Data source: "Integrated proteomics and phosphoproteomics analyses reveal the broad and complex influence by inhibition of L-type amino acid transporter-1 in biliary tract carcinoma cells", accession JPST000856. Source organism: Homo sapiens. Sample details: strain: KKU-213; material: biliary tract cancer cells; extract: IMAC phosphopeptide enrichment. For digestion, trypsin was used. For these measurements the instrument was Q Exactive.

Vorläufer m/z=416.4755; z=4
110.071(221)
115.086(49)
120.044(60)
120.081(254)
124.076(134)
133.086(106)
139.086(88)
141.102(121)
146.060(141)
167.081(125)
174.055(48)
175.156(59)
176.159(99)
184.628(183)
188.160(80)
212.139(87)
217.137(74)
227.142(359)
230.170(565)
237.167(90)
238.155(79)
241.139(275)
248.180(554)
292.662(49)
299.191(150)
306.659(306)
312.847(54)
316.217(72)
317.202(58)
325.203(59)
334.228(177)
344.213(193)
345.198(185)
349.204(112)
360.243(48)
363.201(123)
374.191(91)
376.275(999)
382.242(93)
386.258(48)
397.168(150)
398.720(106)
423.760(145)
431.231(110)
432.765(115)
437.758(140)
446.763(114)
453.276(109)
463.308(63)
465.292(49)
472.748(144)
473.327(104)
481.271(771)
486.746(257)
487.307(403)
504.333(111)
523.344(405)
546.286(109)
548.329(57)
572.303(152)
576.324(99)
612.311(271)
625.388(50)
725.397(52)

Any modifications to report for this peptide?
Yes, the peptide carries a TMT 6/10/11-plex tag on the N-terminus, phosphorylation on S8 and a TMT 6/10/11-plex tag on K11.

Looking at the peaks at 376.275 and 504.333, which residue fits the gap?
The separation is 128.058, consistent with glutamine (Q) at residue mass 128.059.

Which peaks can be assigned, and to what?
376.28 = y1 +K[TMT6plex] | 504.33 = y2 +Q | 344.21 = b2 +[TMT6plex]-GG | 481.27 = b3 +H | 241.14 = b3^2 | 612.31 = b4 +M | 306.66 = b4^2 | 725.40 = b5 +I | 363.20 = b5^2 | 398.72 = b6^2 +A | 487.31 = y2-17 | 316.22 = a2 | 453.28 = a3 | 110.07 = Imm-H | 230.17 = cleaved tag

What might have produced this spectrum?
[TMT6plex]-GGHMIAVS[Phospho]PQK[TMT6plex]
Confidence: 99%
Other candidates: -

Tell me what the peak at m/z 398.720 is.
The peak at m/z 398.720 is b6^2: the first 6 residues (GGHMIA), charge 2+.